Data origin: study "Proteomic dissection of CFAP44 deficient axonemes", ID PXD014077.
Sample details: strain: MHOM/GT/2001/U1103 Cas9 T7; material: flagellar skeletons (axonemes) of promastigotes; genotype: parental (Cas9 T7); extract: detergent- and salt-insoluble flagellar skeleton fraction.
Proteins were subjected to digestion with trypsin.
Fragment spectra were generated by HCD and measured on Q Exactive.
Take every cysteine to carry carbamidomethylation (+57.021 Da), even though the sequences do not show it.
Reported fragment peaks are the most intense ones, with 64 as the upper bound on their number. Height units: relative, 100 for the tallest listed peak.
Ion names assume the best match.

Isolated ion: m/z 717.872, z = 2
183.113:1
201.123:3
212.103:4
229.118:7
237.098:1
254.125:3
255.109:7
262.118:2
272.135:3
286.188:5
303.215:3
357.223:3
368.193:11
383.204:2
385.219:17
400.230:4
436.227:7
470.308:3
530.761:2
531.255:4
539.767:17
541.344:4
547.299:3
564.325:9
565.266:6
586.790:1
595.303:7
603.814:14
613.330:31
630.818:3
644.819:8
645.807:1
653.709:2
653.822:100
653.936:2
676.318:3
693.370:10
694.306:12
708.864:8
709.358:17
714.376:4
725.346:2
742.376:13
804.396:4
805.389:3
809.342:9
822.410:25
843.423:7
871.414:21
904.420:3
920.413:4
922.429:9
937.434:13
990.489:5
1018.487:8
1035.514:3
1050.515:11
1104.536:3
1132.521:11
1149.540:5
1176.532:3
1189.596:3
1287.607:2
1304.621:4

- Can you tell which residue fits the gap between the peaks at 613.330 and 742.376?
  Delta = 129.046; match: glutamate (E) (residue mass 129.043).

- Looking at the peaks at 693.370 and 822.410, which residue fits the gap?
  That is a gap of 129.040, so it matches glutamate (E) (residue mass 129.043).

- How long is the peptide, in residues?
  A total of 11 residues.

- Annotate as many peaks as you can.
  303.215 y2; 564.325 y4; 693.370 y5; 822.410 y6; 937.434 y7; 1050.515 y8; 603.814 y9++; 229.118 b2; 385.219 b3; 613.330 b5; 742.376 b6; 871.414 b7; 1018.487 b8; 1132.521 b9; 644.819 b10++; 286.188 y2-NH3; 400.230 y3-NH3; 547.299 y4-NH3; 804.396 y6-H2O; 805.389 y6-NH3; 920.413 y7-NH3; 1189.596 y9-NH3; 595.303 y9-NH3++; 1304.621 y10-NH3; 368.193 b3-NH3; 725.346 b6-NH3; 201.123 a2; 357.223 a3; 714.376 a6; 843.423 a7; 990.489 a8; 1104.536 a9; 708.864 parent-H2O++; 709.358 parent-NH3++; 262.118 int. FN; 272.135 int. DR

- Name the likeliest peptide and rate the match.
  LDRLDEEFNRK
Posterior probability: 99%
Could also be: n/a

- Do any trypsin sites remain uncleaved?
  2, after R3 and R10.